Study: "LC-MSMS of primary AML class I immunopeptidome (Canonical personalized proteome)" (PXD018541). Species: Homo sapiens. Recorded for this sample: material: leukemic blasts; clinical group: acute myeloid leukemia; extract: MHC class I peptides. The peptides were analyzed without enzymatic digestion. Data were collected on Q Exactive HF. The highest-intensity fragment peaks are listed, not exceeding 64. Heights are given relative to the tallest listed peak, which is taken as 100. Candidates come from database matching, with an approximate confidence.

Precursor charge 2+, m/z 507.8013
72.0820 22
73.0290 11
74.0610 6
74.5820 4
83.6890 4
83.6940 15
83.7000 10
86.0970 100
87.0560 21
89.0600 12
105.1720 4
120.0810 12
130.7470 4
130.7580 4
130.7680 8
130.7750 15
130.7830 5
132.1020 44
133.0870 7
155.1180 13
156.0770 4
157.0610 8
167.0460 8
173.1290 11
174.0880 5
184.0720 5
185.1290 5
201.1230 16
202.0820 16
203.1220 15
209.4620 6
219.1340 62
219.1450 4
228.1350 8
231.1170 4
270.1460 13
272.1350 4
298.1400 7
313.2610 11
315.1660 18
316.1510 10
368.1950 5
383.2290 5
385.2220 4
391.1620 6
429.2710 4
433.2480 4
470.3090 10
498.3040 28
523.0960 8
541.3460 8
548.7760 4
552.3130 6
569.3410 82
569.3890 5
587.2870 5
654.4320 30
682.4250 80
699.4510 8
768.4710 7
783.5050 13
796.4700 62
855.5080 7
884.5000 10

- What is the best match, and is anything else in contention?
  DRLLALNSL, secure, 99%

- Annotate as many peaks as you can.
  86.0970 imm L/I, 87.0560 imm N, 132.1020 y(1), 174.0880 int NS-CO, 184.0720 int NS-H2O, 185.1290 int LA, 201.1230 y(2)-H2O, 202.0820 int NS, 219.1340 y(2), 228.1350 int LN, 272.1350 b(2), 315.1660 y(3)-H2O, 316.1510 y(3)-NH3, 368.1950 b(3)-NH3, 385.2220 b(3), 433.2480 b(8)-H2O++, 470.3090 a(4), 498.3040 b(4), 541.3460 a(5), 552.3130 b(5)-NH3, 569.3410 b(5), 654.4320 a(6), 682.4250 b(6), 768.4710 a(7), 796.4700 b(7)

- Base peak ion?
  The ion observed at m/z 86.0970 is imm L/I. It represents the immonium ion of leucine or isoleucine.

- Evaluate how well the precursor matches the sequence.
  The theoretical m/z is 507.8007, which gives an error of +1.1 ppm.

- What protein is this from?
  DNA-dependent protein kinase catalytic subunit (PRKDC, P78527), residues 2537 to 2545.